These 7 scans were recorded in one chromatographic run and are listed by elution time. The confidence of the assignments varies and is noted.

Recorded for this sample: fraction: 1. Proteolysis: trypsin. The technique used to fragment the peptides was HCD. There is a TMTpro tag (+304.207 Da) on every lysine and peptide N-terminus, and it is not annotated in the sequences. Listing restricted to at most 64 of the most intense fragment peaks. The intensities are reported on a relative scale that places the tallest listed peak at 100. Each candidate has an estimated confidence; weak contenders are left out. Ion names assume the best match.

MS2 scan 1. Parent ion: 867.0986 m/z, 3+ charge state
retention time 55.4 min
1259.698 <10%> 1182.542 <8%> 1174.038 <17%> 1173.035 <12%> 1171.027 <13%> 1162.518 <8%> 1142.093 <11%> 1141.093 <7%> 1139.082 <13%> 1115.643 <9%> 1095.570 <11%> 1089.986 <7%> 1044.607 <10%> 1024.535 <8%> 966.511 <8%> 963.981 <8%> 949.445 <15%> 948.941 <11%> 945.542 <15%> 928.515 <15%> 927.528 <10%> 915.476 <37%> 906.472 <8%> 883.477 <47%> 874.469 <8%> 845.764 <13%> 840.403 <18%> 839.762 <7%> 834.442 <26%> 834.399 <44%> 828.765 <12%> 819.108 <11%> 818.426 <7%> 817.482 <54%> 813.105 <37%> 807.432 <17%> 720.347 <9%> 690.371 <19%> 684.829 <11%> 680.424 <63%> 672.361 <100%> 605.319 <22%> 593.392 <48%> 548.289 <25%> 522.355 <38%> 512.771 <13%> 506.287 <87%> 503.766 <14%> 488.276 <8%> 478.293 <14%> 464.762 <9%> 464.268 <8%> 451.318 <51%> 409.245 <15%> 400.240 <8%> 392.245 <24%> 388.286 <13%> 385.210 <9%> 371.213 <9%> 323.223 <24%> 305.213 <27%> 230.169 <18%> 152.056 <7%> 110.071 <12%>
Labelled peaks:
m/z 451.318: y1 +K
m/z 522.355: y2 +A
m/z 593.392: y3 +A
m/z 680.424: y4 +S
m/z 817.482: y5 +H
m/z 409.245: y5++
m/z 945.542: y6 +Q
m/z 1044.607: y7 +V
m/z 1115.643: y8 +A
m/z 1259.698: y10 +GS
m/z 818.426: y14++
m/z 915.476: y16++ +PP
m/z 392.245: b1 +S
m/z 506.287: b2 +N
m/z 400.240: y5-H2O++
m/z 927.528: y6-H2O
m/z 928.515: y6-NH3
m/z 464.268: y6-H2O++
m/z 464.762: y6-NH3++
m/z 883.477: y16-CH4SO++
m/z 906.472: y16-H2O++
m/z 488.276: b2-H2O
m/z 672.361: b4-H3PO4
m/z 1024.535: b8-H3PO4
m/z 1095.570: b9-H3PO4
m/z 478.293: a2
m/z 834.442: precursor-H3PO4+++
m/z 845.764: precursor-CH4SO+++
m/z 110.071: H immonium
m/z 305.213: whole tag
Top candidate: SNPS(+79.97)PPSAAM(+15.99)GSAVQHSAAK
Estimated confidence: high
Other contenders: SNPSPPS(+79.97)AAM(+15.99)GSAVQHSAAK - very low
Same sequence; the site is what is uncertain.
Error: -0.7 ppm | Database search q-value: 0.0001

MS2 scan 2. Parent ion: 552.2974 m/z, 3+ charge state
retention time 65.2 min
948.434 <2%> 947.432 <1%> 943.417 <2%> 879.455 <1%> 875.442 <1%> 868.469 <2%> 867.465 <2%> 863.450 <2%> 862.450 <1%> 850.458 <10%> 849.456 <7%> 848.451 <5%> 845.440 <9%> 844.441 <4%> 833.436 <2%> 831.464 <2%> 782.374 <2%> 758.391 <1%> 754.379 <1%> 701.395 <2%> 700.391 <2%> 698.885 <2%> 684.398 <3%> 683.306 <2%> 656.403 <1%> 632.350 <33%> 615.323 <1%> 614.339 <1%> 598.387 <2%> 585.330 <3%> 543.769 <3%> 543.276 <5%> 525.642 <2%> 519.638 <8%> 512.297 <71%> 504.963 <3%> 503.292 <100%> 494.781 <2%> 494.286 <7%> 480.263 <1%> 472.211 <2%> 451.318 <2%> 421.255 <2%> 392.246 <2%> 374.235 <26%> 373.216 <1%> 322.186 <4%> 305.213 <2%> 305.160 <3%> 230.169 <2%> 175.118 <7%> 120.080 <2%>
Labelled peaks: none made
Top candidate: unassigned

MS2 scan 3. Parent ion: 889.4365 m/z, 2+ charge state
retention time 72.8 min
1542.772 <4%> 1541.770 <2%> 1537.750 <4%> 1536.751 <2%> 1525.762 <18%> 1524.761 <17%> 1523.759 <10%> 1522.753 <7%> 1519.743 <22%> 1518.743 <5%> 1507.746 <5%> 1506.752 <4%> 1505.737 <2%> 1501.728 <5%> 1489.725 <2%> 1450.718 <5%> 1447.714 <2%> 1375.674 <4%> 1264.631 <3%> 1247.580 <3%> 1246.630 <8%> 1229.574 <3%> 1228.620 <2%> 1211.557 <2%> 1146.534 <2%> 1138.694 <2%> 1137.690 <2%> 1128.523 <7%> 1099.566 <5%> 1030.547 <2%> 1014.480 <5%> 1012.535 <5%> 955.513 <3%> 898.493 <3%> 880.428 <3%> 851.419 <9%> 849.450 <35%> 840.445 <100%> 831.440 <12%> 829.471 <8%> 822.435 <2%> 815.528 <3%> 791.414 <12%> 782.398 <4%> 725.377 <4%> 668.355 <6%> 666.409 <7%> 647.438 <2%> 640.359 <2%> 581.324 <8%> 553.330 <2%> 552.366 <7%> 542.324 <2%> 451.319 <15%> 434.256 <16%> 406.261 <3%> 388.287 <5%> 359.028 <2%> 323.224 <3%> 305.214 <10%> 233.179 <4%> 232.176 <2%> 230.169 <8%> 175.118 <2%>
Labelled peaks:
m/z 451.319: y1 +K
m/z 552.366: y2 +T
m/z 666.409: y3 +N
m/z 829.471: y4 +Y
m/z 434.256: b1 +E
m/z 581.324: b2 +F
m/z 668.355: b3 +S
m/z 725.377: b4 +G
m/z 782.398: b5 +G
m/z 898.493: y5-H3PO4
m/z 955.513: y6-H3PO4
m/z 1012.535: y7-H3PO4
m/z 1099.566: y8-H3PO4
m/z 1246.630: y9-H3PO4
m/z 851.419: b6-H3PO4
m/z 1014.480: b7-H3PO4
m/z 1128.523: b8-H3PO4
m/z 1229.574: b9-H3PO4
m/z 406.261: a1
m/z 553.330: a2
m/z 640.359: a3
m/z 840.445: precursor-H3PO4++
m/z 880.428: precursor-H2O++
m/z 305.214: whole tag
Top candidate: EFSGGS(+79.97)YNTK
Estimated confidence: very high
Other contenders: none in contention
Error: +0.2 ppm | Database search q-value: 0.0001

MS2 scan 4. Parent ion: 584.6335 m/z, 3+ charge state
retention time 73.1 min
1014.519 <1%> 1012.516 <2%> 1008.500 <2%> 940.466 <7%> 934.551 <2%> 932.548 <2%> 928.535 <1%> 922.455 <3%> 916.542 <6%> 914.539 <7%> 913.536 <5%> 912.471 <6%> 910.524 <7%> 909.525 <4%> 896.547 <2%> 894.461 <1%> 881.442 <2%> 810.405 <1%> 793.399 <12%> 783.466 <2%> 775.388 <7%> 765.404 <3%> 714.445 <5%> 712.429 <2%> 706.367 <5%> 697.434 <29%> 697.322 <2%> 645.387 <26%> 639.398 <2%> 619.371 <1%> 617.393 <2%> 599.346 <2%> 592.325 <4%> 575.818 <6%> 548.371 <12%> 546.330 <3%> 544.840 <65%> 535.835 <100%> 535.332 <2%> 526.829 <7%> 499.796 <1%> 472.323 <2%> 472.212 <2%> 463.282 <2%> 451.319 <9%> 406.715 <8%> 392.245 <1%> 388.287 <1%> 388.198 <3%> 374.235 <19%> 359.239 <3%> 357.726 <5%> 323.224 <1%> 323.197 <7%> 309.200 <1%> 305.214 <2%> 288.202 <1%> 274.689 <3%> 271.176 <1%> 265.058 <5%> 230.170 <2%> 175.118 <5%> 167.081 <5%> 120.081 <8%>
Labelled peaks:
m/z 451.319: y1 +K
m/z 548.371: y2 +P
m/z 274.689: y2++
m/z 406.715: y4++ +PS(+79.97)
m/z 463.282: b2 +GT
m/z 592.325: b3 +E
m/z 706.367: b4 +N
m/z 793.399: b5 +S
m/z 940.466: b6 +F
m/z 617.393: y3-H3PO4
m/z 309.200: y3-H3PO4++
m/z 714.445: y4-H3PO4
m/z 357.726: y4-H3PO4++
m/z 775.388: b5-H2O
m/z 922.455: b6-H2O
m/z 765.404: a5
m/z 912.471: a6
m/z 120.081: F immonium
m/z 305.214: whole tag
Top candidate: GTENSFPS(+79.97)PK
Estimated confidence: very high
Other contenders: none in contention
Error: -0.1 ppm | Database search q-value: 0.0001

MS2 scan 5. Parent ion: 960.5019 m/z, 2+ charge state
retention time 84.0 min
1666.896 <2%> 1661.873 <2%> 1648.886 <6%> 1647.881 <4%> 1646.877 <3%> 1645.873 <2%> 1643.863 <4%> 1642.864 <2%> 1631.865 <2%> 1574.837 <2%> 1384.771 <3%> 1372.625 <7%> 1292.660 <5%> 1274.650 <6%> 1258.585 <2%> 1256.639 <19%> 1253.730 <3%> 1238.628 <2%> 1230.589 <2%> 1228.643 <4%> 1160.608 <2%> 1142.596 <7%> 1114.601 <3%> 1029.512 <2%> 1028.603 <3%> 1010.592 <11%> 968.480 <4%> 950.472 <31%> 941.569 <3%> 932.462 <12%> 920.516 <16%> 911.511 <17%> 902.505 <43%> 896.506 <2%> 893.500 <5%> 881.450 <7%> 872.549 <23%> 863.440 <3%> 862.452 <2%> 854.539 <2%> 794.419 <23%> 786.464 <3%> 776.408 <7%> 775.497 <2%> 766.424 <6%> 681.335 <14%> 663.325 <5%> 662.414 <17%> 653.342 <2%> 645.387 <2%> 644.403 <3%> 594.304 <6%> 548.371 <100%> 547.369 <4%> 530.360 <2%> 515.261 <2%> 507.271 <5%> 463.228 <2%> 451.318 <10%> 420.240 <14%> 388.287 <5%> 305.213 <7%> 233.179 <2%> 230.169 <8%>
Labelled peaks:
m/z 451.318: y1 +K
m/z 548.371: y2 +P
m/z 662.414: y3 +N
m/z 775.497: y4 +L
m/z 872.549: y5 +P
m/z 420.240: b1 +D
m/z 507.271: b2 +S
m/z 594.304: b3 +S
m/z 681.335: b4 +S
m/z 794.419: b5 +L
m/z 881.450: b6 +S
m/z 1258.585: b9 +S(+79.97)PL
m/z 1372.625: b10 +N
m/z 530.360: y2-H2O
m/z 644.403: y3-H2O
m/z 645.387: y3-NH3
m/z 941.569: y6-H3PO4
m/z 1028.603: y7-H3PO4
m/z 663.325: b4-H2O
m/z 776.408: b5-H2O
m/z 863.440: b6-H2O
m/z 950.472: b7-H3PO4
m/z 1160.608: b9-H3PO4
m/z 1274.650: b10-H3PO4
m/z 653.342: a4
m/z 766.424: a5
m/z 1230.589: a9
m/z 911.511: precursor-H3PO4++
m/z 305.213: whole tag
Top candidate: DSSSLSS(+79.97)PLNPK
Estimated confidence: very high
Other contenders: none in contention
Error: -0.3 ppm | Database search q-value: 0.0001

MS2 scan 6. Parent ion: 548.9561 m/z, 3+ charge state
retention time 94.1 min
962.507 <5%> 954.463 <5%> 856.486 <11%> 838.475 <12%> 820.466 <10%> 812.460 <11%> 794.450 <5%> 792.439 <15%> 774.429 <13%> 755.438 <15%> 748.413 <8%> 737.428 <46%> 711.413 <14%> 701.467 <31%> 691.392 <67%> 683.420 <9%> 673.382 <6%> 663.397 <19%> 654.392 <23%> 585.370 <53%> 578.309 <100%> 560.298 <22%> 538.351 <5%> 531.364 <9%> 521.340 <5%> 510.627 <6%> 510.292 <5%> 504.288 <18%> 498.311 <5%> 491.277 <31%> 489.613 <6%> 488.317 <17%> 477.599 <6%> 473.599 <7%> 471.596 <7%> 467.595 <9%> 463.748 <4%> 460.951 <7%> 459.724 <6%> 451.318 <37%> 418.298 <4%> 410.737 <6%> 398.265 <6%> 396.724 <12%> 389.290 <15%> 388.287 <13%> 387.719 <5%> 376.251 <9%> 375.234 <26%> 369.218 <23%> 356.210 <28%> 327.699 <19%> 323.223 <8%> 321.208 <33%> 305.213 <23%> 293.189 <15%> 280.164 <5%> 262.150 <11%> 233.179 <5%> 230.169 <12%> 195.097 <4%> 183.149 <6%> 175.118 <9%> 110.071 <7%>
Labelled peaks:
m/z 175.118: y1 +R
m/z 262.150: y2 +S
m/z 375.234: y3 +L
m/z 488.317: y4 +I
m/z 585.370: y5 +P
m/z 293.189: y5++
m/z 954.463: y8 +TTS(+79.97)
m/z 376.251: b1 +A
m/z 491.277: b2 +D
m/z 578.309: b3 +S
m/z 691.392: b4 +L
m/z 792.439: b5 +T
m/z 654.392: y6-H3PO4
m/z 327.699: y6-H3PO4++
m/z 755.438: y7-H3PO4
m/z 856.486: y8-H3PO4
m/z 560.298: b3-H2O
m/z 673.382: b4-H2O
m/z 774.429: b5-H2O
m/z 962.507: b7-H3PO4
m/z 663.397: a4
m/z 305.213: whole tag
Top candidate: ADSLTTS(+79.97)PILSR
Estimated confidence: very high
Other contenders: none in contention
Error: +0.5 ppm | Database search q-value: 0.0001

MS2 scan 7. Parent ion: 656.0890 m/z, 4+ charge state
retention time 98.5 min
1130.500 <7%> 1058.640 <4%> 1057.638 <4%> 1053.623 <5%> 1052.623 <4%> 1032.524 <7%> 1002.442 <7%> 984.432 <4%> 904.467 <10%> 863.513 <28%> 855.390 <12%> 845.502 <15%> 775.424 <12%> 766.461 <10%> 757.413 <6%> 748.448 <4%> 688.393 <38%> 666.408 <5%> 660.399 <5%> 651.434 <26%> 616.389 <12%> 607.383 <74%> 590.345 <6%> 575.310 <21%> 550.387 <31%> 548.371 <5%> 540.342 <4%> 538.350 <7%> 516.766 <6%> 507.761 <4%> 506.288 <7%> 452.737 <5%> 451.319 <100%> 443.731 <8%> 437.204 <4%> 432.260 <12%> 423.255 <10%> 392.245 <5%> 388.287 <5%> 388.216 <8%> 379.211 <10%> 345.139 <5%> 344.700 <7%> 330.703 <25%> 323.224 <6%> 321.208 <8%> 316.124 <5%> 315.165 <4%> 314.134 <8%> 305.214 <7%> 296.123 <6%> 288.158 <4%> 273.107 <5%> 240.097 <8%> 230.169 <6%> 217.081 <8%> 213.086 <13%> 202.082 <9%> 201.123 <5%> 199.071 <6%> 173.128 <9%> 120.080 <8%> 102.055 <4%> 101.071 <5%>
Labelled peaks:
m/z 451.319: y1 +K
m/z 550.387: y2 +V
m/z 651.434: y3 +T
m/z 766.461: y4 +D
m/z 863.513: y5 +P
m/z 432.260: y5++
m/z 392.245: b1 +S
m/z 506.288: b2 +N
m/z 1002.442: b6
m/z 1130.500: b7 +Q
m/z 748.448: y4-H2O
m/z 845.502: y5-H2O
m/z 423.255: y5-H2O++
m/z 575.310: b3-H3PO4
m/z 688.393: b4-H3PO4
m/z 775.424: b5-H3PO4
m/z 855.390: b5-H2O
m/z 904.467: b6-H3PO4
m/z 984.432: b6-H2O
m/z 1032.524: b7-H3PO4
m/z 173.128: int. LS-CO
m/z 199.071: int. SE-H2O
m/z 201.123: int. LS
m/z 202.082: int. NS
m/z 213.086: int. PD
m/z 217.081: int. SE
m/z 296.123: int. PDT-H2O
m/z 314.134: int. PDT
m/z 315.165: int. TVN
m/z 316.124: int. NSN
m/z 345.139: int. SEQ
m/z 101.071: Q immonium
m/z 102.055: E immonium
m/z 305.214: whole tag
Top candidate: SNS(+79.97)LSEQLTVNSNPDTVK
Estimated confidence: very high
Other contenders: none in contention
Error: +1.0 ppm | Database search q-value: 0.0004